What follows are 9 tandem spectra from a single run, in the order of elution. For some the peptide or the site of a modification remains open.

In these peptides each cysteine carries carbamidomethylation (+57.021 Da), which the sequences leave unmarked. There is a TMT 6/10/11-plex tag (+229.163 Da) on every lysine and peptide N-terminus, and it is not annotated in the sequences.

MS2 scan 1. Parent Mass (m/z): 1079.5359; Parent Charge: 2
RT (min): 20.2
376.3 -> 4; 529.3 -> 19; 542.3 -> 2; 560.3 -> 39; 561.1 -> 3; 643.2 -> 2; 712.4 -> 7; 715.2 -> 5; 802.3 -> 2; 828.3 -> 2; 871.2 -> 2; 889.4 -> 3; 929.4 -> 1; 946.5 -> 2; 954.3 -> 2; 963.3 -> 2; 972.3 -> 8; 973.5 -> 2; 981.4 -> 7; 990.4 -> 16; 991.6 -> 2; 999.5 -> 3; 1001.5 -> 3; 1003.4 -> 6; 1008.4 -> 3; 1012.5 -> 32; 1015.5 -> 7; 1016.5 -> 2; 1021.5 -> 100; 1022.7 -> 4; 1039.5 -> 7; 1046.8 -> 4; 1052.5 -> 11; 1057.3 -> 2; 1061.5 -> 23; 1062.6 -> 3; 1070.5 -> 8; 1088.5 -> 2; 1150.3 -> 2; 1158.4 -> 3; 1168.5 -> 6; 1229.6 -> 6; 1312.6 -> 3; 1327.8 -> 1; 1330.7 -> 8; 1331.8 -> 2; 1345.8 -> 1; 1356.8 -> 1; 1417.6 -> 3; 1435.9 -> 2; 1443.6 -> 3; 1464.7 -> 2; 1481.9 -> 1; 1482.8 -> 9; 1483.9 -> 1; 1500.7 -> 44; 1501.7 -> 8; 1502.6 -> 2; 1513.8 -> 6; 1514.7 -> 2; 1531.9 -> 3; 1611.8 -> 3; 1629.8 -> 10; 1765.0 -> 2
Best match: PSDSVSSTPAATST(ph)PSK
ID confidence: good, 90%
Close rivals: PSDSVSSTPAATSTPS(ph)K - speculative, 5%
Too few site-determining ions to place the modification firmly.
Mods: phosphorylation on T14
Cleavages seen: 10 of 16
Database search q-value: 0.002
Protein: Cip1-interacting zinc finger protein (CIZ1, Q9ULV3)
Precursor neutral mass: 2157.057 Da
Peak identities (first sequence):
* 376.3 = y1
* 529.3 = b3
* 560.3 = y3
* 561.1 = y3 isotope
* 802.3 = b6
* 828.3 = y5
* 889.4 = b7
* 972.3 = b8-H2O
* 990.4 = b8
* 991.6 = b8 isotope
* 1070.5 = precursor-H2O++
* 1168.5 = y9
* 1229.6 = b11
* 1312.6 = b12-H2O
* 1330.7 = b12
* 1331.8 = b12 isotope
* 1345.8 = y12-H3PO4
* 1417.6 = b13
* 1443.6 = y12
* 1500.7 = b14-H3PO4
* 1501.7 = b14-H3PO4 isotope
* 1531.9 = y14-H3PO4
* 1611.8 = y14-H2O
* 1629.8 = y14

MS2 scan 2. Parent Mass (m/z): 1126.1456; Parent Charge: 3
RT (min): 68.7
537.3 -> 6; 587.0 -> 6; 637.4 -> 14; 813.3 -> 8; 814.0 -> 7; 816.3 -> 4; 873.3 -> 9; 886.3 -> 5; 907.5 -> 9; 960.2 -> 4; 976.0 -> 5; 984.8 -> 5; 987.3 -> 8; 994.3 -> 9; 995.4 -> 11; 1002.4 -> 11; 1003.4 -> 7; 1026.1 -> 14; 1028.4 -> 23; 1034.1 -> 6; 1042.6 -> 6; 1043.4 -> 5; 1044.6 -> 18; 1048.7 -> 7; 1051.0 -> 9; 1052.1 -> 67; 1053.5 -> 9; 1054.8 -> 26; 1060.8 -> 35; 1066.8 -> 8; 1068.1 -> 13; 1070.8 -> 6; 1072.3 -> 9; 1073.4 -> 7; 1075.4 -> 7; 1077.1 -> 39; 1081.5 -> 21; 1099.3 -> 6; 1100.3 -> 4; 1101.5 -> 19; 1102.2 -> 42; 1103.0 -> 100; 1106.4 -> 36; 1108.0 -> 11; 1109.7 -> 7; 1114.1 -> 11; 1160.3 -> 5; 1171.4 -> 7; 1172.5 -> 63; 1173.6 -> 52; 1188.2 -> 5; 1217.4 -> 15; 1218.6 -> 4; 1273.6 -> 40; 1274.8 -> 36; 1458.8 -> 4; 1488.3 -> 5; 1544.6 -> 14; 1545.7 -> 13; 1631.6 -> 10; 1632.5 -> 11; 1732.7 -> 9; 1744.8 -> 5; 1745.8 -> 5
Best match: ANGSWQEAVTPSSVTSPTEGPGS(ph)VHSDTS(ph)N selected as M+1
ID confidence: speculative, 20%
Close rivals: ANGSWQEAVTPSSVTSPTEGPGSVHS(ph)DTS(ph)N selected as M+1 - speculative, 15%; ANGSWQEAVTPSSVTSPTEGPGS(ph)VHS(ph)DTSN selected as M+1 - speculative, 10%; ANGSWQEAVTPSSVTSPTEGPGS(ph)VHSDT(ph)SN selected as M+1 - speculative, 10%
Too few site-determining ions to place the modification firmly.
Precursor neutral mass: 3375.415 Da (M+1 peak)
Peak identities (first sequence):
* 637.4 = b10++
* 816.3 = y15++
* 873.3 = b6
* 907.5 = b16-H2O++ or y17-H2O++
* 994.3 = y19-H2O++
* 1002.4 = b7
* 1052.1 = y20++
* 1053.5 = y21-H3PO4++
* 1102.2 = y21++
* 1160.3 = y10
* 1172.5 = b9
* 1173.6 = b9 isotope
* 1217.4 = y11
* 1273.6 = b10
* 1274.8 = b10 isotope
* 1488.3 = b27++
* 1544.6 = b13 or y14
* 1631.6 = y15
* 1632.5 = y15 isotope
* 1732.7 = y16
* 1744.8 = b15
* 1745.8 = b15 isotope

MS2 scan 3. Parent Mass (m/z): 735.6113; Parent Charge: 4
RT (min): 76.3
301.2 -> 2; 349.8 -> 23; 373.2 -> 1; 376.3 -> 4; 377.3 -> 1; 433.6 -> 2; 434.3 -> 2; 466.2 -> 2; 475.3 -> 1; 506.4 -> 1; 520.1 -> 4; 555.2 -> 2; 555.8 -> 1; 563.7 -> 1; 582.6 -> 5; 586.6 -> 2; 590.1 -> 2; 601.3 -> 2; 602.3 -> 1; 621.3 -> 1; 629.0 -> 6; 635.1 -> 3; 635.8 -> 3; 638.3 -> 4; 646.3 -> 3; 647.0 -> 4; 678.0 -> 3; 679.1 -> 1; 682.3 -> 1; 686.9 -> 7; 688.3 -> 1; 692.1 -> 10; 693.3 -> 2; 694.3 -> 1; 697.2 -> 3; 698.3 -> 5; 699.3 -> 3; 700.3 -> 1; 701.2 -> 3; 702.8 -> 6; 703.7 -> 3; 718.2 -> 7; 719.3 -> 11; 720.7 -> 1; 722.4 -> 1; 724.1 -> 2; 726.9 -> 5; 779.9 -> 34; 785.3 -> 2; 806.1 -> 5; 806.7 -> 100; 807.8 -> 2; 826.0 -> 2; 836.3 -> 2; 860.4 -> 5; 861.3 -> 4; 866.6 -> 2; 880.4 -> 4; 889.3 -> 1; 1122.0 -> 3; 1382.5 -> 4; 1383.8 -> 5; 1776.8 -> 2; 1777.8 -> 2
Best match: GDQES(ph)PDACLPPTVPEAPAPPQK
ID confidence: good, 90%
Mods: phosphorylation on S5
Cleavages seen: 6 of 22
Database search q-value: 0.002
Protein: Mediator of DNA damage checkpoint protein 1 (MDC1, Q14676)
Precursor neutral mass: 2938.416 Da
Peak identities:
* 301.2 = y3++
* 349.8 = y4++
* 376.3 = y1
* 377.3 = y1 isotope
* 582.6 = y9++
* 601.3 = y3
* 698.3 = y4
* 779.9 = y13++ or b12-H2O++
* 866.6 = y6
* 1382.5 = b10
* 1776.8 = b14
* 1777.8 = b14 isotope

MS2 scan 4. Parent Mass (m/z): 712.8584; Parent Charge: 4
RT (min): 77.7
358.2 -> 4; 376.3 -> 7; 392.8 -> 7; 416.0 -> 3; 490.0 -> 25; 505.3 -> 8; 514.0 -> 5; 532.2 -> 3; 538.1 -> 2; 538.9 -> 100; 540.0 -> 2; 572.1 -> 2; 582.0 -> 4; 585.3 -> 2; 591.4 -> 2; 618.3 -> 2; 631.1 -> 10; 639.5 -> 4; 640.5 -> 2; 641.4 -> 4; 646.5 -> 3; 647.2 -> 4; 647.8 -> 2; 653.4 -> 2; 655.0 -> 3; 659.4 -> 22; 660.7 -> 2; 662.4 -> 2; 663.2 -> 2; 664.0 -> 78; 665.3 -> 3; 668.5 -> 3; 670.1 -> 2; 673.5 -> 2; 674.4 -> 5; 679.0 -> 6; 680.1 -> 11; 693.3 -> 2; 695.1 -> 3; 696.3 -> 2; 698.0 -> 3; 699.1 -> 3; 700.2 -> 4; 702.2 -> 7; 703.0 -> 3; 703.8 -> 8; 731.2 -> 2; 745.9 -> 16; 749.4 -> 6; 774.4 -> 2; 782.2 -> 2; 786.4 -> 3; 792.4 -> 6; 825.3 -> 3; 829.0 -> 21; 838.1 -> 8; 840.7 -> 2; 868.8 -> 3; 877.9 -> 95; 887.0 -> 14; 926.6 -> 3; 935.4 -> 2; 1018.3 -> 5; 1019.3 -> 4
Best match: VSPSKS(ph)PSLS(ph)PSPPS(ph)PLEK
ID confidence: tentative, 40%
Close rivals: VS(ph)PSKSPSLS(ph)PSPPS(ph)PLEK - speculative, 10%; VS(ph)PSKS(ph)PSLSPSPPS(ph)PLEK - speculative, 10%; VSPSKS(ph)PS(ph)LSPSPPS(ph)PLEK - speculative, 10%
Too few site-determining ions to place the modification firmly.
Precursor neutral mass: 2847.404 Da
Peak identities (first sequence):
* 376.3 = y1
* 490.0 = y7-H3PO4++
* 505.3 = y2
* 538.9 = y7++
* 618.3 = y3
* 631.1 = y9++
* 662.4 = b9-H3PO4++
* 745.9 = b10-H3PO4++
* 838.1 = b12-H3PO4++
* 877.9 = b12-H2O++
* 887.0 = b12++

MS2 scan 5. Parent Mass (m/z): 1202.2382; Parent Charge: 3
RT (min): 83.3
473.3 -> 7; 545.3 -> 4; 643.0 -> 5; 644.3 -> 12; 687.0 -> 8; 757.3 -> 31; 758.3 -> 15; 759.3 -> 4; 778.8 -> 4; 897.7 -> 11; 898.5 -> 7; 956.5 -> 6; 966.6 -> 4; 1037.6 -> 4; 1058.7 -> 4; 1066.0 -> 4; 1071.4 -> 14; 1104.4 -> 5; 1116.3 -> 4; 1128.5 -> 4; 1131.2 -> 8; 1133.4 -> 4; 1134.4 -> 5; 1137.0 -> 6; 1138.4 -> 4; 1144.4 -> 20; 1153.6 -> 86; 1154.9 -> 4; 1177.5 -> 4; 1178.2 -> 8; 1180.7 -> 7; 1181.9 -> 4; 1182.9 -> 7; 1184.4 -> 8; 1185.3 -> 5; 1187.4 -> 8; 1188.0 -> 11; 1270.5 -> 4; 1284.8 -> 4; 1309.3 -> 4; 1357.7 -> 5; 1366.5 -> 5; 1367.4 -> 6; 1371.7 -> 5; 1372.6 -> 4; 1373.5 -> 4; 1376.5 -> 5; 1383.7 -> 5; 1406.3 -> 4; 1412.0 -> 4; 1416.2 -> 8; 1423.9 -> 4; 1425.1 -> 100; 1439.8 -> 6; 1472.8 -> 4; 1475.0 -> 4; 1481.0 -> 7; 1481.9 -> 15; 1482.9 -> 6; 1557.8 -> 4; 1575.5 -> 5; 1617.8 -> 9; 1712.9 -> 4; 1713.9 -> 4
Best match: DSLVLPPTQSSSDSS(ph)PPEVSGPSSSQMSM(ox)K selected as M+1
ID confidence: tentative, 40%
Close rivals: DSLVLPPTQSSSDS(ph)SPPEVSGPSSSQM(ox)SMK selected as M+1 - speculative, 10%; DSLVLPPTQSSSDS(ph)SPPEVSGPSSSQMSM(ox)K selected as M+1 - speculative, 10%; DSLVLPPTQSS(ph)SDSSPPEVSGPSSSQMSM(ox)K selected as M+1 - speculative, 5%
Too few site-determining ions to place the modification firmly.
Precursor neutral mass: 3603.693 Da (M+1 peak)
Peak identities (first sequence):
* 545.3 = b3
* 644.3 = b4
* 757.3 = b5
* 758.3 = b5 isotope
* 897.7 = y15++
* 956.5 = y6
* 1180.7 = b9
* 1181.9 = b9 isotope
* 1284.8 = y10
* 1371.7 = y11
* 1372.6 = y11 isotope
* 1712.9 = b15-H3PO4
* 1713.9 = b15-H3PO4 isotope

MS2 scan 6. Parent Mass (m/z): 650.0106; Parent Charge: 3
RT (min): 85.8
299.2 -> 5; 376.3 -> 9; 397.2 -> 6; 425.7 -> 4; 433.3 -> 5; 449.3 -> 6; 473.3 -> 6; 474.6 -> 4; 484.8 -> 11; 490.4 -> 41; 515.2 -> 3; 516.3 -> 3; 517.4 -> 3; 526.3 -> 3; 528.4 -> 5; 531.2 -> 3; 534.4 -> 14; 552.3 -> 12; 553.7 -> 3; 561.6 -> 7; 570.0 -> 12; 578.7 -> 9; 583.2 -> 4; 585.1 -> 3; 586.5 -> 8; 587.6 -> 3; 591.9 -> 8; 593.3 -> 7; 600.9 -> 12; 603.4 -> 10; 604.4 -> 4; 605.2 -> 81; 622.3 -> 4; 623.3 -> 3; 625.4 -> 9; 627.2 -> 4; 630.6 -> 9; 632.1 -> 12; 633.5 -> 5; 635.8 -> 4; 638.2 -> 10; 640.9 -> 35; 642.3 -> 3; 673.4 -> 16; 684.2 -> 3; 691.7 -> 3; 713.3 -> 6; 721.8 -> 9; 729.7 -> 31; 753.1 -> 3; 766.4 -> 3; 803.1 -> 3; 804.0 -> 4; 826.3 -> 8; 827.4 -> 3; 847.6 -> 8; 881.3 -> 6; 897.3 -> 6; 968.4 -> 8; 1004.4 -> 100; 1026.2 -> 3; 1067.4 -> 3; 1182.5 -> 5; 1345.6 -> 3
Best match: NAST(ph)VVVSDKYNL
ID confidence: speculative, 30%
Close rivals: DAMPSDANLNSINK - speculative, 20%; NASTVVVS(ph)DKYNL - speculative, 10%; NAS(ph)TVVVSDKYNL - speculative, 10%
Precursor neutral mass: 1947.010 Da
Peak identities (first sequence):
* 397.2 = b2-H2O
* 484.8 = y6++
* 490.4 = b7++
* 534.4 = y7++ or b8++
* 591.9 = b9++
* 633.5 = y9++
* 721.8 = b10-H3PO4++
* 766.4 = y4
* 1182.5 = b9

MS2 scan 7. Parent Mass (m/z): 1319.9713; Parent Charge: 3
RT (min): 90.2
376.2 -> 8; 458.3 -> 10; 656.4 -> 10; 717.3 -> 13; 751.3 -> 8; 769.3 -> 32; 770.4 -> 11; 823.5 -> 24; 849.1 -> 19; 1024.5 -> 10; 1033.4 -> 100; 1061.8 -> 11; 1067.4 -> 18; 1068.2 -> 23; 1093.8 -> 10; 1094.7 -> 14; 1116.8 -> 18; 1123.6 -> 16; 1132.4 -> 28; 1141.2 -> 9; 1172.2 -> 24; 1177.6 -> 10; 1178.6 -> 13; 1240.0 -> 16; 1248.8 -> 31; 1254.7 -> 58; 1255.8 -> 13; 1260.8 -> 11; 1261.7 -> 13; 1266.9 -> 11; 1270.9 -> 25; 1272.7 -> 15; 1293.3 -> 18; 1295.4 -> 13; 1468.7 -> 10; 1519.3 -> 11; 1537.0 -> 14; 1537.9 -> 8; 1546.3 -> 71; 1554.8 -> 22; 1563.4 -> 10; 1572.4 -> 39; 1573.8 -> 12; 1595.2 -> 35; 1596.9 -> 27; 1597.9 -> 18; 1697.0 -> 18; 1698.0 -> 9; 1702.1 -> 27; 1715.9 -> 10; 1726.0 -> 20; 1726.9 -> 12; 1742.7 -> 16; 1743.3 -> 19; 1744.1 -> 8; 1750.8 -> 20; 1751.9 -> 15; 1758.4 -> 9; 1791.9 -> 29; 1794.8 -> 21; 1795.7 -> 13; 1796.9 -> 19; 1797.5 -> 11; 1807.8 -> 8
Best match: DLPTIPGVTSPSSDEPPMEASQSHLRN(deam)S(ph)PEDK
ID confidence: fair, 70%
Close rivals: DLPTIPGVTSPSSDEPPMEASQ(deam)SHLRNS(ph)PEDK - speculative, 15%
Precursor neutral mass: 3956.892 Da
Peak identities (first sequence):
* 376.2 = y1
* 458.3 = b2
* 656.4 = b4
* 717.3 = y4
* 769.3 = b5
* 770.4 = b5 isotope
* 1068.2 = y17-H3PO4++
* 1123.6 = b9
* 1468.7 = y24++
* 1546.3 = y27-H3PO4++ or y26++
* 1572.4 = b28-H3PO4++
* 1595.2 = y27++
* 1596.9 = b14
* 1597.9 = b14 isotope
* 1702.1 = y30-H3PO4++ or y29++
* 1726.0 = b15
* 1726.9 = b15 isotope
* 1750.8 = y30++
* 1758.4 = y31-H3PO4++
* 1791.9 = b31++
* 1807.8 = y31++

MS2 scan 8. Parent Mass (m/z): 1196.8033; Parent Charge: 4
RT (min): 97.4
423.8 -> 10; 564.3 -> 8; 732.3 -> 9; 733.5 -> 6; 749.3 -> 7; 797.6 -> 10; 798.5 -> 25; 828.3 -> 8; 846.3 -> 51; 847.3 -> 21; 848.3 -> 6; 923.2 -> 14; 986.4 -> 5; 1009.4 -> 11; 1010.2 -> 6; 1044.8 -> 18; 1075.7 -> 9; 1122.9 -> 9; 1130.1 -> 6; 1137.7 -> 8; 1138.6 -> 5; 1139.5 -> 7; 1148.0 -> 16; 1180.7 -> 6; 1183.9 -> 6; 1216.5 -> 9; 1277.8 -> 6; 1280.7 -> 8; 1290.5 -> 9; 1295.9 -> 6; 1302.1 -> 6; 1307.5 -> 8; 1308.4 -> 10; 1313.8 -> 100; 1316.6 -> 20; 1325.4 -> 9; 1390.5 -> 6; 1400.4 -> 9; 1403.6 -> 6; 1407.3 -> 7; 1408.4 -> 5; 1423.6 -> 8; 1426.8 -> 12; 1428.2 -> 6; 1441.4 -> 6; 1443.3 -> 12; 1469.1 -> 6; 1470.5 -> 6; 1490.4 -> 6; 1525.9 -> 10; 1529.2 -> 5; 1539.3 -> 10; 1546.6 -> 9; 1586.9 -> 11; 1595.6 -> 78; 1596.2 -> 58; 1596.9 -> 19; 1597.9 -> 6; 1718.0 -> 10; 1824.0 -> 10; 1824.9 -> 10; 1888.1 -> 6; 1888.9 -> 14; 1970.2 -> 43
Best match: VRSSDMDQQEDMIS(ph)GVENSNVSENDIPFNVQYPGQTSK selected as M+1
ID confidence: speculative, 15%
Close rivals: VRSSDMDQQEDMISGVENSNVS(ph)ENDIPFNVQYPGQTSK selected as M+1 - speculative, 10%; VRSSDMDQQEDMISGVENS(ph)NVSENDIPFNVQYPGQTSK selected as M+1 - speculative, 10%; VRS(ph)SDMDQQEDMISGVENSN(deam)VSENDIPFNVQYPGQTSK - speculative, 5%
Precursor neutral mass: 4783.184 Da (M+1 peak)
Peak identities (first sequence):
* 423.8 = y6++
* 564.3 = y3
* 732.3 = y5-NH3
* 846.3 = y6
* 847.3 = y6 isotope
* 1009.4 = y7
* 1010.2 = y7 isotope
* 1044.8 = b16++
* 1137.7 = y8
* 1138.6 = y8 isotope
* 1183.9 = y19++
* 1426.8 = y24++
* 1546.6 = b26-H3PO4++
* 1595.6 = b26++
* 1824.0 = b30++
* 1888.1 = b31++

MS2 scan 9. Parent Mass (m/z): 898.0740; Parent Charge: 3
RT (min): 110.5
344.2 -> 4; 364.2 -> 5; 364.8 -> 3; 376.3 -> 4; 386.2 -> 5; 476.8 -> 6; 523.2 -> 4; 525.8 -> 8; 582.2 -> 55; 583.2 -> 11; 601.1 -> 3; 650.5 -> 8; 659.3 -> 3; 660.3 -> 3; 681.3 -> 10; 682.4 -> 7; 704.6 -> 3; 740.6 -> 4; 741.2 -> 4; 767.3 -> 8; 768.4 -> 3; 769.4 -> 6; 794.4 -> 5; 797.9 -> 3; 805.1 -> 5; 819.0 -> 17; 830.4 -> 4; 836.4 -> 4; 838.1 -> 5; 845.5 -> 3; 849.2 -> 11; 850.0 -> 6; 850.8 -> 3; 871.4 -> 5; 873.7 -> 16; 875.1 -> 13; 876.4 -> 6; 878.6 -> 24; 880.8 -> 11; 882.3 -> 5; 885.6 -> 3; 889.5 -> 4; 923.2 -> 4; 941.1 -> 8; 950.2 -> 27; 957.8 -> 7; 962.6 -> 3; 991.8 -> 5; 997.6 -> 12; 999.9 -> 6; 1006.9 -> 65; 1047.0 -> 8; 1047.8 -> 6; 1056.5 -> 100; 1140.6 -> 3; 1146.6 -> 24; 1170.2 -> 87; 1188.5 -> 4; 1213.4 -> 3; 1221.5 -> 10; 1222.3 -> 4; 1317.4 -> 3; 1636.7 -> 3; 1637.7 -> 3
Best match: GSETYS(ph)PNTAYGVDFLVPVM(ox)GY
ID confidence: fair, 75%
Close rivals: GSETYSPNT(ph)AYGVDFLVPVM(ox)GY - speculative, 5%
Too few site-determining ions to place the modification firmly.
Precursor neutral mass: 2691.200 Da
Peak identities (first sequence):
* 386.2 = y3
* 582.2 = y5
* 583.2 = y5 isotope
* 681.3 = y6
* 767.3 = b5
* 768.4 = b5 isotope
* 769.4 = b12++
* 794.4 = y7
* 819.0 = b13++
* 836.4 = b6-H3PO4
* 876.4 = b14++
* 950.2 = b15++
* 997.6 = b16-H2O++
* 1006.9 = b16++ or b17-H3PO4++
* 1047.0 = b17-H2O++
* 1056.5 = y9
* 1317.4 = b10
* 1636.7 = b13
* 1637.7 = b13 isotope

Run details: Source organism: Homo sapiens. Experimental condition: strain: HEK293T; material: cells; extract: phosphopeptide enrichment (Fe-NTA); fraction: 5. Enzyme used for proteolysis: trypsin. Run on Orbitrap Fusion Lumos, fragmented with CID. Fragment masses are of low resolution, good to about 0.5 m/z.